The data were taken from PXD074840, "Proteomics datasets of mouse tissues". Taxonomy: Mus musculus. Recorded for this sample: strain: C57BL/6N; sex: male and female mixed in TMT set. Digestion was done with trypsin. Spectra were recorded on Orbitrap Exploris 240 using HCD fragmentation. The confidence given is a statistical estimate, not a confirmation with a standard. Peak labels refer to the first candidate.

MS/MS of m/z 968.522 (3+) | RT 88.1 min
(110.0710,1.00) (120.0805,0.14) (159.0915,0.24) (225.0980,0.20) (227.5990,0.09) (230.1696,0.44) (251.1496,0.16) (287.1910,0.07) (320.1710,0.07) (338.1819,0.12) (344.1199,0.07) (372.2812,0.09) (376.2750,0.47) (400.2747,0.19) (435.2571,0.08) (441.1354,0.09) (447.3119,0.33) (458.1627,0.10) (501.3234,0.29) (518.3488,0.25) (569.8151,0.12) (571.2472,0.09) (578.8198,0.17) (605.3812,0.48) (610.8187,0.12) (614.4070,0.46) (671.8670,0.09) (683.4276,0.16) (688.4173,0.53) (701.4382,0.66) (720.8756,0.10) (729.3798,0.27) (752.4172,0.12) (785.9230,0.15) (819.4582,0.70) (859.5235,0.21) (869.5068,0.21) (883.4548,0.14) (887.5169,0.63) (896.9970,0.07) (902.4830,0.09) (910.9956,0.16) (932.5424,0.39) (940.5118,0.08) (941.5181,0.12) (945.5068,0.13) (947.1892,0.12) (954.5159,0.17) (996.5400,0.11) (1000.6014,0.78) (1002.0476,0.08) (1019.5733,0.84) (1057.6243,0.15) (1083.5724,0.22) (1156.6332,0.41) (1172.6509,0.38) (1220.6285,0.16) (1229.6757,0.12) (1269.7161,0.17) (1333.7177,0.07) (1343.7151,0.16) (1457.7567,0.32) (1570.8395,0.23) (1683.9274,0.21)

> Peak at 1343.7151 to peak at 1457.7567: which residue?
Gap 114.0416: asparagine (N), residue mass 114.0429.

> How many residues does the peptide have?
Its length is 23 residues.

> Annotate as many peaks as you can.
376.2750	y1 +K[TMT6plex]
447.3119	y2 +A
518.3488	y3 +A
605.3812	y4 +S
752.4172	y5 +M[Oxidation]
883.4548	y6 +M
996.5400	y7 +I
1083.5724	y8 +S
1220.6285	y9 +H
610.8187	y9++
1333.7177	y10 +L
287.1910	b1 +[TMT6plex]-G
400.2747	b2 +L
501.3234	b3 +T
614.4070	b4 +L
701.4382	b5 +S
887.5169	b6 +W
1000.6014	b7 +I
1057.6243	b8 +G
1172.6509	b9 +D
1229.6757	b10 +G
1343.7151	b11 +N
1457.7567	b12 +N
1570.8395	b13 +I
1683.9274	b14 +L
910.9956	b15++ +H
954.5159	b16++ +S
688.4173	y5-CH4SO
819.4582	y6-CH4SO
932.5424	y7-CH4SO
1019.5733	y8-CH4SO
1156.6332	y9-CH4SO
578.8198	y9-CH4SO++
1269.7161	y10-CH4SO
683.4276	b5-H2O
869.5068	b6-H2O
902.4830	b15-NH3++
945.5068	b16-H2O++
1002.0476	b17-H2O++
372.2812	a2
859.5235	a6
947.1892	parent-CH4SO+++
225.0980	internal-HS
251.1496	internal-LH
320.1710	internal-LHS-H2O
338.1819	internal-LHS
344.1199	internal-GDGN
110.0710	immonium H
159.0915	immonium W
230.1696	tag ion

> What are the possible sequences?
[TMT6plex]-GLTLSWIGDGNNILHSIMM[Oxidation]SAAK[TMT6plex]
P(correct): 0.95
Next best: none

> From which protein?
Ornithine transcarbamylase, mitochondrial (Otc, P11725), residues 188 to 210.